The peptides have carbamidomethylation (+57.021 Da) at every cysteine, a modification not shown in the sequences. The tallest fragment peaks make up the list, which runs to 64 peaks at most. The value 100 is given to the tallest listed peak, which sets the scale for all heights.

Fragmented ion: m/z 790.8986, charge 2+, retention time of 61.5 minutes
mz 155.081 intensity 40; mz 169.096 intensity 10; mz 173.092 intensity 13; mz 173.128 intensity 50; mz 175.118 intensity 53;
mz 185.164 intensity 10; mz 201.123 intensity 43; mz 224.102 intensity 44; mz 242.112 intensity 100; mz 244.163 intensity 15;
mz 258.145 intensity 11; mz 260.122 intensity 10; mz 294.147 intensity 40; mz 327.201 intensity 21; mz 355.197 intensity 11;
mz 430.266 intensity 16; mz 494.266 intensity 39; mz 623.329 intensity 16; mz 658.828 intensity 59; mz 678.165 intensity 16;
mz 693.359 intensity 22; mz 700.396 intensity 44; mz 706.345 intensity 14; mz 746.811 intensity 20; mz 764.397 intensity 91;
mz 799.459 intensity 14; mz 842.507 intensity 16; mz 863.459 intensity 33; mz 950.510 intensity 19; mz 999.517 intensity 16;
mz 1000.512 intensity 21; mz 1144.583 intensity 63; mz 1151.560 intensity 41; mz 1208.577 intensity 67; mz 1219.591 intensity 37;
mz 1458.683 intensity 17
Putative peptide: ATSIGSNSVAAQSLM[Oxidation]K
Confidence in the match: 99%
Modified residues: oxidation on M15
Calculated mass: 1579.7876 Da
Precursor mass error: -3.1 ppm
Explained intensity: 60%
Bonds covered: 10 of 15
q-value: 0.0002
Order not shown by the fragments: A1-T2, S6-N7, A11-Q12, S13-L14, M15-K16
Annotated peaks:
mz,ion
155.08,b(2)-H2O
173.09,b(2)
173.13,SI-CO internal
201.12,SI internal
242.11,b(3)-H2O
258.15,SIG internal
260.12,b(3)
294.15,y(2)
355.20,b(4)-H2O
430.27,y(4)-CH4SO
494.27,y(4)
693.36,y(6)
700.40,y(7)-CH4SO
764.40,y(7)
863.46,y(8)
950.51,y(9)
1151.56,y(11)
1208.58,y(12)

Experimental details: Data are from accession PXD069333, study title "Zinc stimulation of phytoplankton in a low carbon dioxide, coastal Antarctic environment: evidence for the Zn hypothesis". Sample conditions: organism: marine phytoplankton community (marine metagenome); material: seawater particulate biomass on GFF filter; setting: coastal Antarctic surface ocean, shipboard incubation. The peptides come from proteins digested with trypsin. The mass spectrometer was Orbitrap Fusion.